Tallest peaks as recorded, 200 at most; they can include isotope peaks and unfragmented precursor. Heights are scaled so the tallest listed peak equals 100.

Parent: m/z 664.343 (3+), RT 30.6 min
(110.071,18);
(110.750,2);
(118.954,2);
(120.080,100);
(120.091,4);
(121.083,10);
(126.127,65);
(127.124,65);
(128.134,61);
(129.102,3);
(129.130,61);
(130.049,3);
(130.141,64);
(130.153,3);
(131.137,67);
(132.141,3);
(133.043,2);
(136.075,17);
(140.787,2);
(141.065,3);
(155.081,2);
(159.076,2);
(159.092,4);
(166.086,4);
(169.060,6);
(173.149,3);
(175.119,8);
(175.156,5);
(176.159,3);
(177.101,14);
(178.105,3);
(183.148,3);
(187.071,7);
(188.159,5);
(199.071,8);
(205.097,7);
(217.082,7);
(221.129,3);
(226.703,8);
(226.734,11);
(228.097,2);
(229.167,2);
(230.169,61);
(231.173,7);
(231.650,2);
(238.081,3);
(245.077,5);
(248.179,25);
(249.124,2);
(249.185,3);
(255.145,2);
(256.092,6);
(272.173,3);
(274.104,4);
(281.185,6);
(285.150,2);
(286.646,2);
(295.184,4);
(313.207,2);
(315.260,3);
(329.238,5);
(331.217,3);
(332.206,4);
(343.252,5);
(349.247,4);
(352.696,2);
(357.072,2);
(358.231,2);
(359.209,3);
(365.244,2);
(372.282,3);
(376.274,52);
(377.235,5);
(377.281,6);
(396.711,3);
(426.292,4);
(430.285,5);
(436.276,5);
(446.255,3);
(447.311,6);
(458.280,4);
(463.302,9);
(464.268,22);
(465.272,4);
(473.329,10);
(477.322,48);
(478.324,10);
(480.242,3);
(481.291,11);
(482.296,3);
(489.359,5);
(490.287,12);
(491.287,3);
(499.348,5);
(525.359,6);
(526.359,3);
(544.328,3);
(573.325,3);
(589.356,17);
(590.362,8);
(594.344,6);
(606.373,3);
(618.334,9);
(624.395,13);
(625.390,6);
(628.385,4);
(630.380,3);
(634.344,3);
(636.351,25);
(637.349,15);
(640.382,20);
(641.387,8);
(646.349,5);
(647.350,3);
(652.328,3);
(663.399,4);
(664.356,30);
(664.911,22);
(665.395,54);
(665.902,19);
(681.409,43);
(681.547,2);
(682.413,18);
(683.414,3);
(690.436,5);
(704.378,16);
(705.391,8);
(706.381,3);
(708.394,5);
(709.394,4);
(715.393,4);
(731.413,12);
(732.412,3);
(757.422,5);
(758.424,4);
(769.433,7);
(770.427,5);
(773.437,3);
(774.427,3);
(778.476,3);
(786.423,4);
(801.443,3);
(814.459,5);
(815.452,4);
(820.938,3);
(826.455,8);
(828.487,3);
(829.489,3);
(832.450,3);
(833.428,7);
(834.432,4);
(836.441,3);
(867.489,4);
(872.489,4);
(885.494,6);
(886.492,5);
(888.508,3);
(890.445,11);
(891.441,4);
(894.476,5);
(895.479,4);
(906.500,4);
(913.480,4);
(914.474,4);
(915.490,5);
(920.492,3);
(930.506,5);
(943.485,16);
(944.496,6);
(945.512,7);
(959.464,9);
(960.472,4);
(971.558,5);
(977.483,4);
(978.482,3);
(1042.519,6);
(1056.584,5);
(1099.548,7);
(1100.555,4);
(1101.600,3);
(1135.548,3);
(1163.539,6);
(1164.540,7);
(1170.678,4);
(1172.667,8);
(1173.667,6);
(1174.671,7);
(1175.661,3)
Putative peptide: [+229.1629]-M[+15.9949]IVDEGSEGFGFTK[+229.1629] (near certain, 99%)
Mods: a TMT 6/10/11-plex tag on the N-terminus, oxidation on M1 and a TMT 6/10/11-plex tag on K14 | Molecular formula: C83[13C]8H141N17[15N]2O28S | Theoretical neutral mass: 1990.0123 Da | Intensity explained: 61% | Backbone bonds with an ion: 12 of 13 | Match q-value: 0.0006 | Precursor neutral mass: 1990.007 Da | Stretches of unproven order: M1-I2
Fragment annotation: imm(F) (120.080), imm(F) M+1 (121.083), tag reporter (126.127), tag reporter (127.124), tag reporter (128.134), tag reporter (129.130), tag reporter (130.141), tag reporter (131.137), tag reporter M+1 (132.141), EG-CO internal (159.076), EG-H2O internal (169.060), GF-CO internal (177.101), GF-CO internal M+1 (178.105), EG internal (187.071), SE-H2O internal (199.071), GF internal (205.097), SE internal (217.082), FT-CO internal (221.129), intact tag (230.169), intact tag M+1 (231.173), DE internal (245.077), FT internal (249.124), EGS-H2O internal (256.092), EGS internal (274.104), y4-H2O++ (332.206), y1 (376.274), y1 M+1 (377.281), b2-CH4SO (426.292), y2 (477.322), y2 M+1 (478.324), b2 (490.287), b2 M+1 (491.287), b3-CH4SO (525.359), b3-CH4SO M+1 (526.359), b3 (589.356), b3 M+1 (590.362), y3-H2O (606.373), y3 (624.395), y3 M+1 (625.390), b4-CH4SO (640.382), b4-CH4SO M+1 (641.387), y4-H2O (663.399), y4 (681.409), y4 M+1 (682.413), y4 M+2 (683.414), b4 (704.378), b4 M+1 (705.391), b5-CH4SO (769.433), b5-CH4SO M+1 (770.427), b6-CH4SO (826.455), y5 (828.487), y5 M+1 (829.489), b5 (833.428), b5 M+1 (834.432), y6-H2O (867.489), y6 (885.494), y6 M+1 (886.492), b6 (890.445), b6 M+1 (891.441), b7-CH4SO (913.480), b7-CH4SO M+1 (914.474), b7-H2O (959.464), b7-H2O M+1 (960.472), b7 (977.483), b7 M+1 (978.482), b8-CH4SO (1042.519), b9-CH4SO (1099.548), b9-CH4SO M+1 (1100.555), a9 (1135.548), b9 (1163.539), b9 M+1 (1164.540)

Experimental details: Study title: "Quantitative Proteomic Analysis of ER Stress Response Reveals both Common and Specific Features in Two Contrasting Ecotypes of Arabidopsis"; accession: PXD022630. Origin (species): Arabidopsis thaliana. Conditions of this sample: material: whole seedlings. Cleaved with trypsin. Spectra from Q Exactive, fragmentation method HCD.